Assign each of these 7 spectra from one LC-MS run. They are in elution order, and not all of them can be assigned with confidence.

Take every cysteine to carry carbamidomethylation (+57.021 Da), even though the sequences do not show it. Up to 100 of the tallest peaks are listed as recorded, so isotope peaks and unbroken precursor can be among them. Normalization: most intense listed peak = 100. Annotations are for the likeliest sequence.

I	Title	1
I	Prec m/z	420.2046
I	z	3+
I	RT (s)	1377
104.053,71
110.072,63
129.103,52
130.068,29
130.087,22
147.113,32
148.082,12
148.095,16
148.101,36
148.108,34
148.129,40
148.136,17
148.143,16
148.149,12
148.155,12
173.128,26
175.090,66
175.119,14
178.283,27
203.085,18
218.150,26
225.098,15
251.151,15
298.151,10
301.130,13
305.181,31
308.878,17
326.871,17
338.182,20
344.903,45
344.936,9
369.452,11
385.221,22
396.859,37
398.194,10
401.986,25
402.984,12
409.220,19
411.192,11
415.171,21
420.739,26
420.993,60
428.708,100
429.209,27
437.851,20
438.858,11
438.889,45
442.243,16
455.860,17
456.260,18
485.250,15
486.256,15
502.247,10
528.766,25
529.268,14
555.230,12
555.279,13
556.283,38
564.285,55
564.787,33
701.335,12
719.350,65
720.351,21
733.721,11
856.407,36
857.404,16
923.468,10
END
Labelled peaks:
104.053: immonium M
110.072: immonium H
129.103: y1-H2O
130.087: y1-NH3
147.113: y1
175.090: a2
203.085: b2
218.150: y2
225.098: internal HS
251.151: internal LH
301.130: internal HY
305.181: y3
338.182: internal SLH
409.220: internal ASLH
415.171: internal HYN
428.708: y7^2
429.209: y7^2 M+1
442.243: y4
485.250: y8^2
528.766: y9^2
529.268: y9^2 M+1
555.279: y10-H2O^2
556.283: y5
564.285: y10^2
564.787: y10^2 M+1
701.335: y6-H2O
719.350: y6
720.351: y6 M+1
856.407: y7
857.404: y7 M+1
Peptide candidates:
#1 MASLHYNHSAK (0.99)

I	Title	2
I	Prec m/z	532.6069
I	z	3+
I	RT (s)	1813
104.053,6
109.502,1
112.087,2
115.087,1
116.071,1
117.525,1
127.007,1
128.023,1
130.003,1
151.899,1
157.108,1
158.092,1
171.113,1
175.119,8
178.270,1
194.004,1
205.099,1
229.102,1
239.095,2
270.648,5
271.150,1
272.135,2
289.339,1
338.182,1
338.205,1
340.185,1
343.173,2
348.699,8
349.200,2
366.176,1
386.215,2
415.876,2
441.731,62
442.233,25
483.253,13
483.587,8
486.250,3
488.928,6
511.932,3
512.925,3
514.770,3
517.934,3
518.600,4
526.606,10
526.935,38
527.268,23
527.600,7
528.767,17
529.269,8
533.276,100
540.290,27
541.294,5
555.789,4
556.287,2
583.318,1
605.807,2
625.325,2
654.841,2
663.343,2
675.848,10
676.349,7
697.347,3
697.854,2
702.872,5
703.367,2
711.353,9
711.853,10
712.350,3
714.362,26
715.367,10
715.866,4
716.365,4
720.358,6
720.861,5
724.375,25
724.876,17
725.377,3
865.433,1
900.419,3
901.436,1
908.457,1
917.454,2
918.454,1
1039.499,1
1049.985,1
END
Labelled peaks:
104.053: immonium M
112.087: immonium R-NH3
157.108: y1-H2O
158.092: y1-NH3
175.119: y1
229.102: b2
270.648: y5^2
271.150: y2-H2O
272.135: y2-NH3
340.185: y6-NH3^2
343.173: internal GER
348.699: y6^2
349.200: y6^2 M+1
366.176: internal PGPN
386.215: y3
441.731: y8^2
442.233: y8^2 M+1
486.250: b4
488.928: y13^3
526.606: parent-H2O^3
526.935: parent-NH3^3
527.268: parent-NH3^3 M+1
527.600: parent-NH3^3 M+2
528.767: b9^2
529.269: b9^2 M+1
540.290: y5
541.294: y5 M+1
555.789: y10^2
556.287: y10^2 M+1
583.318: internal PTRLD
605.807: b11^2
625.325: y11-NH3^2
675.848: y12-NH3^2
676.349: y12-NH3^2 M+1
711.353: b13^2
711.853: b13^2 M+1
712.350: b13^2 M+2
714.362: b6
715.367: b6 M+1
716.365: b6 M+2
724.375: y13-NH3^2
724.876: y13-NH3^2 M+1
725.377: y13-NH3^2 M+2
865.433: y8-NH3
900.419: b8
1039.499: b9-NH3
Peptide candidates:
#1 MPTRLDGERPGPNR (0.99)

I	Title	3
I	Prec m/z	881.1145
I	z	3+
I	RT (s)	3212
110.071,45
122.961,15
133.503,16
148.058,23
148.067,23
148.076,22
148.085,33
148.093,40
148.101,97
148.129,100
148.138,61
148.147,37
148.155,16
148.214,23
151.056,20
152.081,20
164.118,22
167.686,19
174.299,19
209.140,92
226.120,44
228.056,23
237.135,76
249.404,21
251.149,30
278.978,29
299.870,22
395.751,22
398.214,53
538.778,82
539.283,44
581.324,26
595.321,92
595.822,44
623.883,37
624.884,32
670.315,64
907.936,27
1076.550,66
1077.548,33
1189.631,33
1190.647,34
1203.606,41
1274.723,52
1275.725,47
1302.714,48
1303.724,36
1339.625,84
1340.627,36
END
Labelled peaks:
110.071: immonium H
209.140: a2
226.120: internal PQ
237.135: b2
398.214: y3
538.778: b10^2
539.283: b10^2 M+1
595.321: b11^2
595.822: b11^2 M+1
670.315: y10^2
1076.550: b10
1077.548: b10 M+1
1189.631: b11
1274.723: a12
1275.725: a12 M+1
1302.714: b12
1303.724: b12 M+1
1339.625: y10
1340.627: y10 M+1
Peptide candidates:
#1 HVGPTRVEAELLPQCWEQINHK (0.60)

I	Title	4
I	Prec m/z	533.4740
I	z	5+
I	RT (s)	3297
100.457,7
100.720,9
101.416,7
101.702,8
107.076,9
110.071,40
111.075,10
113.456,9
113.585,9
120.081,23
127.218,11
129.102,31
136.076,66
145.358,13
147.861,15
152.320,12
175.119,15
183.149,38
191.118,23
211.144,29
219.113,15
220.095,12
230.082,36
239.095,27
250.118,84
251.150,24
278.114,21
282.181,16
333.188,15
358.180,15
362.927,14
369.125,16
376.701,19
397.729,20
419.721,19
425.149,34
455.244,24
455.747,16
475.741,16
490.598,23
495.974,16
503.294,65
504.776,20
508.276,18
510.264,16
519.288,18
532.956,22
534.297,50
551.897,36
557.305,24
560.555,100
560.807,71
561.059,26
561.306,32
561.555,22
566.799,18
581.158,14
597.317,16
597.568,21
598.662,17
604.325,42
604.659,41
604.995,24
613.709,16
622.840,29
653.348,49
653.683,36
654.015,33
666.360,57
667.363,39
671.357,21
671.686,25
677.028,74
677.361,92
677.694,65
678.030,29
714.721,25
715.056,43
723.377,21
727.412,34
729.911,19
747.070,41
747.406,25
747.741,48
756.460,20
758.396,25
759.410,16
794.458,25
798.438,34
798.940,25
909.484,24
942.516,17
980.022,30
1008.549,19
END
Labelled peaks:
110.071: immonium H
111.075: immonium H M+1
120.081: immonium F
136.076: immonium Y
175.119: y1
183.149: internal PL-CO
191.118: internal AF-CO
211.144: internal PL
219.113: internal AF
250.118: a2
251.150: internal IH
278.114: b2
282.181: internal PLA
333.188: y3
358.180: internal M[+15.9949]PL
397.729: y7^2
425.149: b3
455.244: y8^2
455.747: y8^2 M+1
503.294: y5
504.776: y9^2
604.325: y16^3
604.659: y16^3 M+1
604.995: y16^3 M+2
622.840: y11^2
653.348: y17^3
653.683: y17^3 M+1
654.015: y17^3 M+2
666.360: y6
667.363: y6 M+1
677.028: y18^3
677.361: y18^3 M+1
677.694: y18^3 M+2
678.030: y18^3 M+3
714.721: y19^3
715.056: y19^3 M+1
729.911: y13^2
747.070: y20^3
747.406: y20^3 M+1
747.741: y20^3 M+2
794.458: y7
798.438: y14^2
798.940: y14^2 M+1
909.484: y8
1008.549: y9
Peptide candidates:
#1 NYM[+15.9949]PLAFSQHTIHVVDKYGLGTR (0.99)

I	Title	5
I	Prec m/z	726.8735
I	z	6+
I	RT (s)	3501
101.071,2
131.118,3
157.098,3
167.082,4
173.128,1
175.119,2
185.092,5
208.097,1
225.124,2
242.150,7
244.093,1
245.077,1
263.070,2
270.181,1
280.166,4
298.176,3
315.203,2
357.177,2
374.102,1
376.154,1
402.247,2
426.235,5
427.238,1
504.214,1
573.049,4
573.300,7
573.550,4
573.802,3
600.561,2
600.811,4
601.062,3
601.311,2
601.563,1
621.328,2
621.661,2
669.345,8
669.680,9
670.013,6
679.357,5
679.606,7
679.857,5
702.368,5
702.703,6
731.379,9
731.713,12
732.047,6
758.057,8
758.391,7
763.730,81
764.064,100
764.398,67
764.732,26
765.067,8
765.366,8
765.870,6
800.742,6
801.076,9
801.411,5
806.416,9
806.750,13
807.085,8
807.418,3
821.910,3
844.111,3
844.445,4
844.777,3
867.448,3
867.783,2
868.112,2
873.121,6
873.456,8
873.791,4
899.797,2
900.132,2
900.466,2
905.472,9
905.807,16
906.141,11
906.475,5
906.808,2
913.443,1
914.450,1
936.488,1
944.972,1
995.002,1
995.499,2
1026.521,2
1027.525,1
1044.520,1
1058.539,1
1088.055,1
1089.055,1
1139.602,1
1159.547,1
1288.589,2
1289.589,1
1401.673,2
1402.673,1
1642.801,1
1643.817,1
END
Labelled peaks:
101.071: immonium Q
157.098: internal VG
167.082: internal PS-H2O
175.119: y1
185.092: internal PS
225.124: b2-NH3
242.150: b2
244.093: internal QD
245.077: internal DE
263.070: internal DM[+15.9949]
280.166: internal LPS-H2O
298.176: internal LPS
357.177: b3
376.154: internal DM[+15.9949]L
402.247: y3
426.235: internal PSLQ
427.238: internal PSLQ M+1
504.214: b4
621.328: y16^3
621.661: y16^3 M+1
669.345: y11^2
702.368: y19^3
702.703: y19^3 M+1
731.379: y20^3
731.713: y20^3 M+1
732.047: y20^3 M+2
763.730: y21^3
764.064: y21^3 M+1
764.398: y21^3 M+2
764.732: y21^3 M+3
765.366: b13^2
765.870: b13^2 M+1
806.416: y22^3
806.750: y22^3 M+1
807.085: y22^3 M+2
807.418: y22^3 M+3
821.910: b14^2
844.111: y23^3
844.445: y23^3 M+1
844.777: y23^3 M+2
873.121: y24^3
873.456: y24^3 M+1
873.791: y24^3 M+2
905.472: y25^3
905.807: y25^3 M+1
906.141: y25^3 M+2
906.475: y25^3 M+3
995.002: y18-NH3^2
995.499: y18-NH3^2 M+1
1088.055: y20-NH3^2
1642.801: b14
1643.817: b14 M+1
Peptide candidates:
#1 LQDM[+15.9949]LANLRDVDELPSLQPSVGSPSRPSSSRLPEHEINR (0.90)

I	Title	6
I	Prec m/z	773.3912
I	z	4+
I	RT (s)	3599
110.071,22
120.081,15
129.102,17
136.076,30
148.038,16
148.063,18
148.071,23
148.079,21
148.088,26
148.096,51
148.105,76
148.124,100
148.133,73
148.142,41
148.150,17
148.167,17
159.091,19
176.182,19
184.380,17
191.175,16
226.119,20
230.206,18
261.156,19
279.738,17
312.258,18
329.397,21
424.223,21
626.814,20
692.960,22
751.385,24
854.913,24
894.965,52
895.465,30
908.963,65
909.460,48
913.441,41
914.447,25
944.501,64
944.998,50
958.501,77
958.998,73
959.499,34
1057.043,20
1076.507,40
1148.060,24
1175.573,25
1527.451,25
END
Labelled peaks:
110.071: immonium H
120.081: immonium F
129.102: y1-H2O
136.076: immonium Y
261.156: y2
424.223: y3
908.963: b16^2
909.460: b16^2 M+1
913.441: y8
914.447: y8 M+1
958.501: b17^2
958.998: b17^2 M+1
959.499: b17^2 M+2
1076.507: y9
1175.573: y10
Peptide candidates:
#1 HTTTYRLPNRVDGTGFVVYDGAVFYNK (0.60)

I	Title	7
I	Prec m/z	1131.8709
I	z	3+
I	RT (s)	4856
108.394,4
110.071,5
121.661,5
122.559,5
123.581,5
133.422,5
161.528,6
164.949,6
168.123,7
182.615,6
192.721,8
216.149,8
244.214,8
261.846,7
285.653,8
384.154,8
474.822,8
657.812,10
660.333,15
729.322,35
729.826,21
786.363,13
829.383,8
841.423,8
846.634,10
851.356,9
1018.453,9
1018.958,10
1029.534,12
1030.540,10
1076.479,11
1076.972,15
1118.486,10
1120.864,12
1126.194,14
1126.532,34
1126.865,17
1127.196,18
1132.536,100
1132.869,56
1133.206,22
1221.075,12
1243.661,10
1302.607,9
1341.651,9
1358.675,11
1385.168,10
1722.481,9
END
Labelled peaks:
110.071: immonium H
660.333: y5
729.322: b12^2
729.826: b12^2 M+1
829.383: b14^2
1018.453: b17^2
1018.958: b17^2 M+1
1029.534: y8
1030.540: y8 M+1
1126.194: parent-NH3^3
1126.532: parent-NH3^3 M+1
1126.865: parent-NH3^3 M+2
1127.196: parent-NH3^3 M+3
1243.661: y10
1302.607: b22-NH3^2
1341.651: y11-NH3
1358.675: y11
Peptide candidates:
#1 [-17.0265]-QLSDIEERHNHDLSSYQDTIQQLENELR (0.60)

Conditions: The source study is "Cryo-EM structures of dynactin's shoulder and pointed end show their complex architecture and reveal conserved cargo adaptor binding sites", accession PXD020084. The sample was prepared from Homo sapiens. Purified dynactin crosslinked with BS3, acetone precipitated, reduced, alkylated, Lys-C/trypsin digested; crosslinks enriched by SCX or peptide SEC fractionation; nanoLC on 50 cm EASY-Spray column, Orbitrap Fusion Lumos data-dependent acquisition. Recorded for this sample: run type: fraction series; material: purified dynactin complex from brain; treatment: BS3 crosslinking; dose: 1.5 mM BS3; time: 2 hours crosslinking at 4 °C; extract: strong cation exchange crosslink enrichment; fraction: SCX fractions 22-23. Proteolytic enzyme: trypsin. MS used: Orbitrap Fusion Lumos.